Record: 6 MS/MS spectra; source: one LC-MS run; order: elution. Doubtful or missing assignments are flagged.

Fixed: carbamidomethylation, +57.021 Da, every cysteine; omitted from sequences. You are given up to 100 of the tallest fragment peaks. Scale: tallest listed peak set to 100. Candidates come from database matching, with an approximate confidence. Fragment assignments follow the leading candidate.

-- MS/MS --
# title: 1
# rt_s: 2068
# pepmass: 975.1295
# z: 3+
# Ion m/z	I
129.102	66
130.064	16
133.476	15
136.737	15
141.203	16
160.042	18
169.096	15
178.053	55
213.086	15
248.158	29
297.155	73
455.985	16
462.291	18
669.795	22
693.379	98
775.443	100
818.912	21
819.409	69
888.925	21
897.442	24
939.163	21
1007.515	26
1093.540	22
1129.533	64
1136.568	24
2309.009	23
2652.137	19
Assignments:
m/z 248.158: y2
m/z 462.291: y4
m/z 1136.568: y12
m/z 1129.533: b11
m/z 129.102: y1-H2O
Hits:
* SDEAKDEAVAIPAQSDGTESTSAGAATLTK isolated at M+2 [60%]
* anything else [40%]
Observed mass: 2922.367 Da (M+2 peak)

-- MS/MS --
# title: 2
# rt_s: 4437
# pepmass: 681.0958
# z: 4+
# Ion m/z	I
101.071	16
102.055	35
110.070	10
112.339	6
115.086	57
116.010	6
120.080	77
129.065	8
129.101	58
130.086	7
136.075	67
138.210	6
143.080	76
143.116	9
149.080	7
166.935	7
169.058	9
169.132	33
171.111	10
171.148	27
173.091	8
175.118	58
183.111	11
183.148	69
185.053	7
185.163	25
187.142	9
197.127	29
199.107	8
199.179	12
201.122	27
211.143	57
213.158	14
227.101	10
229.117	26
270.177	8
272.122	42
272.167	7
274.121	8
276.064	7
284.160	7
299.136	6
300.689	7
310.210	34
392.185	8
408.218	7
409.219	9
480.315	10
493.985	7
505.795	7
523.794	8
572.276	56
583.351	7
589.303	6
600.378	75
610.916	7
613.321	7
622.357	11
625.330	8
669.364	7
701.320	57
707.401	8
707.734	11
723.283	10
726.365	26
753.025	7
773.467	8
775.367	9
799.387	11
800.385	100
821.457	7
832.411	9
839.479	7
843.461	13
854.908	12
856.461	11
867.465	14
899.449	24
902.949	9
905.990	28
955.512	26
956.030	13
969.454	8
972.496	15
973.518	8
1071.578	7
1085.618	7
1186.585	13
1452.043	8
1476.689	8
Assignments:
m/z 175.118: y1
m/z 409.219: y3
m/z 572.276: y4
m/z 701.320: y5
m/z 800.385: y6
m/z 899.449: y7
m/z 227.101: b2
m/z 625.330: b5
m/z 867.465: b7
m/z 726.365: b12++
m/z 854.908: b14++
m/z 392.185: y3-NH3
m/z 902.949: b15-NH3++
m/z 102.055: a1
m/z 199.107: a2
m/z 310.210: int. IPV
m/z 101.071: immonium Q
m/z 136.075: immonium Y
Hits:
* EPNRKEIPVICDEQLVVEYYAR isolated at M+1 [99%]
Mods: only the fixed ones | Elemental formula: C120H190N32O38S | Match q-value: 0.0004 | Observed mass: 2720.354 Da (M+1 peak)

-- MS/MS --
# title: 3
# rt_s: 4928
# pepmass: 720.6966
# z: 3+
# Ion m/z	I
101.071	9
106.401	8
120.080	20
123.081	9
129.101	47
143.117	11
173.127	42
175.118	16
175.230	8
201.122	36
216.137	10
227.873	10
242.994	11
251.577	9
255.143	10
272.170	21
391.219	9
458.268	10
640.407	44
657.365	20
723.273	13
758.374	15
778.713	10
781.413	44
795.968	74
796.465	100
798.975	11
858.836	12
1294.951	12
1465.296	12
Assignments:
m/z 175.118: y1
m/z 272.170: y2
m/z 458.268: y4
m/z 657.365: y6
m/z 201.122: b2
m/z 255.143: y2-NH3
m/z 173.127: a2
m/z 101.071: immonium Q
Hits:
* TVAGLDDVTDVTSDLAQSVPR isolated at M+1 [90%]
Mods: none | Elemental formula: C90H151N25O36 | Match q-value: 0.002 | Observed mass: 2159.068 Da (M+1 peak)

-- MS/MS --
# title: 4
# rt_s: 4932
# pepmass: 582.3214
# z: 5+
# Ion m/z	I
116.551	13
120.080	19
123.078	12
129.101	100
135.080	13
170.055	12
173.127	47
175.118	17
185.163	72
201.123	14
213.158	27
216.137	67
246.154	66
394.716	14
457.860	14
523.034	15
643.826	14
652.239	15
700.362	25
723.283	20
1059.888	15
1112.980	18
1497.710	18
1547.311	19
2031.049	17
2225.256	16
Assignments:
m/z 175.118: y1
m/z 246.154: y2
m/z 700.362: y6
m/z 643.826: y11++
m/z 213.158: b2
m/z 1497.710: y13-NH3
m/z 185.163: a2
Hits:
* IVVLNKIDVPDGKDLAEMVRPDLEAR isolated at M+2 [60%]
* anything else [40%]
Observed mass: 2906.571 Da (M+2 peak)

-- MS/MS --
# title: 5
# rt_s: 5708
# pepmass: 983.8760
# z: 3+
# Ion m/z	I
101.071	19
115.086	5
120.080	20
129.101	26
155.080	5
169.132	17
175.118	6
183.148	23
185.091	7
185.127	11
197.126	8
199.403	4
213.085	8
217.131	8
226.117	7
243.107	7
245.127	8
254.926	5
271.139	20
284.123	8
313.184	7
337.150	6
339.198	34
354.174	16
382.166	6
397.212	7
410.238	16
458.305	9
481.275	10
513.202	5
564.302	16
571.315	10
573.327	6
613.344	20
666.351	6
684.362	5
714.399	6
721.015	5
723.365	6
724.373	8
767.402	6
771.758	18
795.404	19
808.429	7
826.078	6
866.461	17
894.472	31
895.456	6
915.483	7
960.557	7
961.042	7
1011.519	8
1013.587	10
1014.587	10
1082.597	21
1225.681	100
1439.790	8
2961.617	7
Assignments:
m/z 175.118: y1
m/z 458.305: y4
m/z 573.327: y5
m/z 1225.681: y12
m/z 613.344: y12++
m/z 1082.597: y21++
m/z 185.127: b2
m/z 313.184: b3
m/z 684.362: b7
m/z 666.351: b7-H2O
m/z 767.402: b8-H2O
m/z 1011.519: b10-H2O
m/z 271.139: int. NGV
m/z 284.123: int. PDA
m/z 339.198: int. PIQ
m/z 410.238: int. PIQA
m/z 481.275: int. PIQAA
m/z 101.071: immonium Q
m/z 120.080: immonium F
Hits:
* LAQNGVTTPFPIQAATIPDALAGKDILGR isolated at M+1 [90%]
Mods: none | Elemental formula: C132H218N36O40 | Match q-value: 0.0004 | Observed mass: 2948.606 Da (M+1 peak)

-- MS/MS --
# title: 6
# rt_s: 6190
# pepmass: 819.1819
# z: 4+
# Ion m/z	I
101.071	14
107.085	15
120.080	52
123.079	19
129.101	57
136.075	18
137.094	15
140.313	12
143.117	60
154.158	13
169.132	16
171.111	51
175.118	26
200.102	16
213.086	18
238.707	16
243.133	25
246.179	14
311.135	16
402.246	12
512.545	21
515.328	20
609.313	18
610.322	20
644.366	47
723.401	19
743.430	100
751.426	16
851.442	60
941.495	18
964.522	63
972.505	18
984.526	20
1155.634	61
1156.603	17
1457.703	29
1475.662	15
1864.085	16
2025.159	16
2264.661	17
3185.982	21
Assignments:
m/z 175.118: y1
m/z 402.246: y3
m/z 515.328: y4
m/z 644.366: y5
m/z 743.430: y6
m/z 1155.634: y10
m/z 171.111: b2
m/z 751.426: b8
m/z 143.117: a2
m/z 136.075: immonium Y
Hits:
* AVEPVALALAELLDNATSYSSPDTVVEINIR isolated at M+3 [90%]
Mods: none | Elemental formula: C144H236N36O50 | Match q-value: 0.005 | Observed mass: 3272.698 Da (M+3 peak)

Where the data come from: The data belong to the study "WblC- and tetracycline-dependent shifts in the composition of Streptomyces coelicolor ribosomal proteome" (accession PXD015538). In terms of species, the sample is from Streptomyces coelicolor A3(2). Recorded for this sample: strain: A3(2); material: 70S ribosome fraction; genotype: wblC deletion mutant; treatment: tetracycline; dose: 0.25 µg/ml; time: 2 h. Digestion protease: trypsin. Precursors were fragmented using HCD; instrument: Q Exactive.